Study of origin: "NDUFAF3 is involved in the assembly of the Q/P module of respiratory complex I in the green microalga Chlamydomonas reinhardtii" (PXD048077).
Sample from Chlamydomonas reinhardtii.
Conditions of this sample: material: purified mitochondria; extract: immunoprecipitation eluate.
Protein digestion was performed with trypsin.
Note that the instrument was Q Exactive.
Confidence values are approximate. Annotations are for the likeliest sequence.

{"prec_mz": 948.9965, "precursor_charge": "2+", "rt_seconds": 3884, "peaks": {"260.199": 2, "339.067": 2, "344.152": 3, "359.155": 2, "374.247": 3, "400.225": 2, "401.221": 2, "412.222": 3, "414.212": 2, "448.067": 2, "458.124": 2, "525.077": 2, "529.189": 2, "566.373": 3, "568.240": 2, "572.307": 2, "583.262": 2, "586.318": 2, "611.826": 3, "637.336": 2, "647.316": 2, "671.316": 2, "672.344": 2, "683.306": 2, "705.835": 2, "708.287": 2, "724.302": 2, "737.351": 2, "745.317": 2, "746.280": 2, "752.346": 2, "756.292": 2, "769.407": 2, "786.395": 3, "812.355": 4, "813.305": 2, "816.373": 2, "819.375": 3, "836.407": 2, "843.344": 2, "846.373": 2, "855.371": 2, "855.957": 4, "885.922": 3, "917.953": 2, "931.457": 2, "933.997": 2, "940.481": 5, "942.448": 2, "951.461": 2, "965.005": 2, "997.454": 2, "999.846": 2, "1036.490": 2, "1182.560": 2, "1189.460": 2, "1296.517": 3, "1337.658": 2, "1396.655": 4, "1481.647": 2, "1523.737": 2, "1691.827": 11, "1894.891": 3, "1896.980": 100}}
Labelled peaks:
855.957 y16++
683.306 b6
812.355 b7
1523.737 b15
586.318 y6-NH3
769.407 y15-NH3++
940.481 prec-NH3++
1896.980 prec
Interpretation: ADRPQDEVAQAIASALNK, probability 60% / another sequence or form, probability 40%